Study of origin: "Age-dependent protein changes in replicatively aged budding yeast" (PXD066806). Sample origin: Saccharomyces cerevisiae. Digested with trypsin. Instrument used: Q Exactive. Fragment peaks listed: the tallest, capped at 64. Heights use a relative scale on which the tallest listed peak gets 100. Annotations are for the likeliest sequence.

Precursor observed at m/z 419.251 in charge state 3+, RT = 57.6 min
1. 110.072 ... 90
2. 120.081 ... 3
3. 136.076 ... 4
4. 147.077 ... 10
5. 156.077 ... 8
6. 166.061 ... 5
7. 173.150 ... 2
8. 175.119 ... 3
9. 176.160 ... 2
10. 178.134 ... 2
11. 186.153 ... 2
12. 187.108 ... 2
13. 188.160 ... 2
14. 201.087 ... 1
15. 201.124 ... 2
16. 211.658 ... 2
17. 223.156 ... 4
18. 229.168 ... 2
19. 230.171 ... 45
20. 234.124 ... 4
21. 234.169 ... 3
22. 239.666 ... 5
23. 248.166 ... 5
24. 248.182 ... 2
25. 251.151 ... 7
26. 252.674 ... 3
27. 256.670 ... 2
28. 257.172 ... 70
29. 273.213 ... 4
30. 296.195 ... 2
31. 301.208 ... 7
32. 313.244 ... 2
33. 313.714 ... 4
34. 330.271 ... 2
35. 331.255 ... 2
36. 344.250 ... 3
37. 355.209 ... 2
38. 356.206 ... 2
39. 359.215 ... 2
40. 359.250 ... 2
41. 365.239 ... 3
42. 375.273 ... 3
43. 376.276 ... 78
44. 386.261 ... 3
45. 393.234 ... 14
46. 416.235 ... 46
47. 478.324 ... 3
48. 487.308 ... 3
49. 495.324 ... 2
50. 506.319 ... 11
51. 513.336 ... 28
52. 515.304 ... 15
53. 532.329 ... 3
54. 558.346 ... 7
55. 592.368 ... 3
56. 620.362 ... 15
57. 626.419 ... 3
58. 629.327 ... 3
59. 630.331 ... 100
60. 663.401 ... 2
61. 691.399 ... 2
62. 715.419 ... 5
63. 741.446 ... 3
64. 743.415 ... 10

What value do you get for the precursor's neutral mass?
Applying (m/z − 1.00728) × 3 yields 1254.731 Da.

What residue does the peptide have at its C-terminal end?
K (lysine).

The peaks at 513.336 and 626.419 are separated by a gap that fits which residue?
The peaks are 113.083 apart, matching leucine or isoleucine (L/I) with residue mass 113.084.

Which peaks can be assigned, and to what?
376.276,y1
513.336,y2
257.172,y2(2+)
626.419,y3
313.714,y3(2+)
741.446,y4
301.208,b1
416.235,b2
515.304,b3
630.331,b4
743.415,b5
359.250,y1-17
495.324,y2-18
273.213,a1
487.308,a3
715.419,a5
223.156,int(LH-28)
251.151,int(LH)
110.072,imm. H
230.171,tag ion

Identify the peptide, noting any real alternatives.
* (tmt)-ADVDLHK(tmt), 98%

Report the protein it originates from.
Small ribosomal subunit protein uS13A (RPS18A, P0CX55), residues 50 to 56.